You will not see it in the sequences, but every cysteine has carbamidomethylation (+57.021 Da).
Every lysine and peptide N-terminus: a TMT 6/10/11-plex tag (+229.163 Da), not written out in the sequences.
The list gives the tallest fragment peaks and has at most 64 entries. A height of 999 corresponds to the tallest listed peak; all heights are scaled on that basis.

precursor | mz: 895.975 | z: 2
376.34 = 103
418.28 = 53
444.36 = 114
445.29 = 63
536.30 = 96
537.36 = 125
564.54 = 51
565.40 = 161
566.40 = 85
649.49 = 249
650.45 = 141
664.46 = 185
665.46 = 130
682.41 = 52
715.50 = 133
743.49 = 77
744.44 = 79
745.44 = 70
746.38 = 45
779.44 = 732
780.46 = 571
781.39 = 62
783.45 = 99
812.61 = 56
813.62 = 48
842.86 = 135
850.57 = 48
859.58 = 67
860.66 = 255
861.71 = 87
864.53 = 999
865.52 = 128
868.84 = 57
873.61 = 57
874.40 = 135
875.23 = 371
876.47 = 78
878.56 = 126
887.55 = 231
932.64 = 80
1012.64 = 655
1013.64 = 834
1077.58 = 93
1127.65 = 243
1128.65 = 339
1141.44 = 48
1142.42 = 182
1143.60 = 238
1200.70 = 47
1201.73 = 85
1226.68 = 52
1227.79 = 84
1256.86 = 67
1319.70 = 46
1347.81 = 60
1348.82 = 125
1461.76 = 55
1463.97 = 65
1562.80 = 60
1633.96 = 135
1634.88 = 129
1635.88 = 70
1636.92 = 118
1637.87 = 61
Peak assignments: 376.34 y1 +K, 536.30 y2 +C, 649.49 y3 +I, 865.52 y5 +TD, 1012.64 y6 +F, 1127.65 y7 +N(deam), 564.54 y7^2+, 1226.68 y8 +V, 418.28 b2 +TS, 565.40 b3 +F, 664.46 b4 +V, 779.44 b5 +N(deam), 537.36 a3
Match: TSFVN(deam)FTDICK - 99%
Modifications: deamidation on N5
Chemical formula: C75[13C]8H129N15[15N]2O24S
Share of listed intensity explained: 27%
Backbone bonds with an ion: 8 of 10
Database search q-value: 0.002
Source protein: Eukaryotic translation initiation factor 2 subunit 2 (EIF2S2, P20042)
Location: 217-227
Measured neutral mass: 1789.935 Da
Residues whose order the peaks leave open: T1-S2, T7-D8

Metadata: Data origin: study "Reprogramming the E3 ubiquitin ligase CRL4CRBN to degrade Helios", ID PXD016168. Sample source (organism): Homo sapiens. Recorded for this sample: run type: fraction series; strain: Jurkat; material: cells; health: T-cell acute lymphoblastic leukemia cell line; time: 4 hours; tmt channels: vehicle (DMSO) x3, ALV1 1 µM, ALV2 1 µM; fraction: 15. Digestion protease: trypsin. The instrument in this experiment was Orbitrap Fusion Lumos; ions were fragmented by CID. The fragment scans are low resolution (about ±0.5 m/z).